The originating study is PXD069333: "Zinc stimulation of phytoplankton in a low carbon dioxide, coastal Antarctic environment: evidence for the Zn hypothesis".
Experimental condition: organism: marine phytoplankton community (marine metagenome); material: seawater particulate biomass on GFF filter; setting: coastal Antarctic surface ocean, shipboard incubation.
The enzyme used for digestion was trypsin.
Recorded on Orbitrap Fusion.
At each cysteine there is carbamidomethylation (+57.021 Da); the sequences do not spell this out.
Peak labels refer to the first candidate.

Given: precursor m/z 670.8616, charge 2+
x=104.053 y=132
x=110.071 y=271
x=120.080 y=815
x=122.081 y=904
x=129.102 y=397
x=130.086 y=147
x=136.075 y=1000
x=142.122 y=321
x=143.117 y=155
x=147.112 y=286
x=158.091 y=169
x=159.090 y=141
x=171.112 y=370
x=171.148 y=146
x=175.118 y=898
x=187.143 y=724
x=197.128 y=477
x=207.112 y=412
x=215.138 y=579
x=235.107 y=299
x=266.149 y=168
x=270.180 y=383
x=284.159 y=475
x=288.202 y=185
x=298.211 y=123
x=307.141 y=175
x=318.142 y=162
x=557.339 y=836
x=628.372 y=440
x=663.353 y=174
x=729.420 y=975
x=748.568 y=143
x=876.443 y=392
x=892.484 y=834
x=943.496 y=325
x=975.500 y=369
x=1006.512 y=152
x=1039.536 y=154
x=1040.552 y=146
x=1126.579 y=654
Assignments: 175.118 is y1; 288.202 is y2; 557.339 is y5; 628.372 is y6; 729.420 is y7; 892.484 is y8; 1126.579 is y10; 215.138 is b2; 158.091 is y1-NH3; 197.128 is b2-H2O; 284.159 is b3-H2O; 187.143 is a2; 207.112 is int(SF-CO); 235.107 is int(SF); 120.080 is imm. F; 136.075 is imm. Y
First choice: ITSFYTAPTAIR - 99%
Modifications: none
Elemental formula: C62H97N15O18
Error: -3.7 ppm
Explained intensity: 61%
Cleavages seen: 7 of 11
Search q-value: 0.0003
Order taken from the database: I1-T2, S3-F4, P8-A10